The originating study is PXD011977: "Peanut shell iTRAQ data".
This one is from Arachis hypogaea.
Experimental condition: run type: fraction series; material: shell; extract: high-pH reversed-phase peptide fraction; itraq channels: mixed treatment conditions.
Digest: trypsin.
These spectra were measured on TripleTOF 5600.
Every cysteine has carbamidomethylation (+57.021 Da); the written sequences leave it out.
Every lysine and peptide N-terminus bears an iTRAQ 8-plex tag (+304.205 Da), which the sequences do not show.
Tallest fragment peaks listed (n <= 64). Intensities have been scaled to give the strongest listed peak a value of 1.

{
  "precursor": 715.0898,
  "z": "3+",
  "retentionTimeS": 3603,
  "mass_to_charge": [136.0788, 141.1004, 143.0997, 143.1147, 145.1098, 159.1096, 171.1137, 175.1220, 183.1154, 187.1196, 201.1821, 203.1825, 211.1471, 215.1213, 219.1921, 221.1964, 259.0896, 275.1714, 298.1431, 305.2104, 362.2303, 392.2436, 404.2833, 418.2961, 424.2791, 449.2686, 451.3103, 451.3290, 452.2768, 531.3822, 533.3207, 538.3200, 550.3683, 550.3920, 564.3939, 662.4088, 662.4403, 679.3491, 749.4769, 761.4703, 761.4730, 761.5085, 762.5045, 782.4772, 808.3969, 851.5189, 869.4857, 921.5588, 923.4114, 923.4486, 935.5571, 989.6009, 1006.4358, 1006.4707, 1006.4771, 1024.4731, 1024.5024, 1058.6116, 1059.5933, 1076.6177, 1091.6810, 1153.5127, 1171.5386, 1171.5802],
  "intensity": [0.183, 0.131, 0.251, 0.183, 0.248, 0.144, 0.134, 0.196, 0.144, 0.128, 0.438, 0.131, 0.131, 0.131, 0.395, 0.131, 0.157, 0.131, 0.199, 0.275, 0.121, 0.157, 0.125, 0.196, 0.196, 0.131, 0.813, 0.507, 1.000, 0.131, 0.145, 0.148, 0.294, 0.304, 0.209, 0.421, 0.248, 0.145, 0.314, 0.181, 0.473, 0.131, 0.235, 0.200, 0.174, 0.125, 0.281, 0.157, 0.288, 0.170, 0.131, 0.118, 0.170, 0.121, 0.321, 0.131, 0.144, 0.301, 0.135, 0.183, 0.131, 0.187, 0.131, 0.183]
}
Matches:
#1 FPLVLDSVVSTMVK - 99%
Modifications: only the fixed ones | Formula: C85[13C]14H167N21[15N]2O26S | Calculated monoisotopic mass: 2142.2584 Da | Precursor mass error: -5.0 ppm | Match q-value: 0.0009 | From protein: Tyrosinase copper-binding domain-containing protein (Ahy_B10g101019, A0A444WYK0) | Location: 1325-1338
Ions assigned: {"305.2104": "tag ion", "424.2791": "a1", "451.3103": "y1", "452.2768": "b1", "538.3200": "int PLVLD", "550.3920": "y2", "662.4088": "b3", "761.4730": "b4", "782.4772": "y4", "869.4857": "y5", "989.6009": "b6", "1058.6116": "b7-18", "1076.6177": "b7"}
Probable co-eluting peptide: SGETEDTFIADLSVGLATGQIK, charge 4, m/z 715.89; its peaks: y2 564.3939, b4 679.3491, y4 749.4769, y6 921.5588, b6 923.4114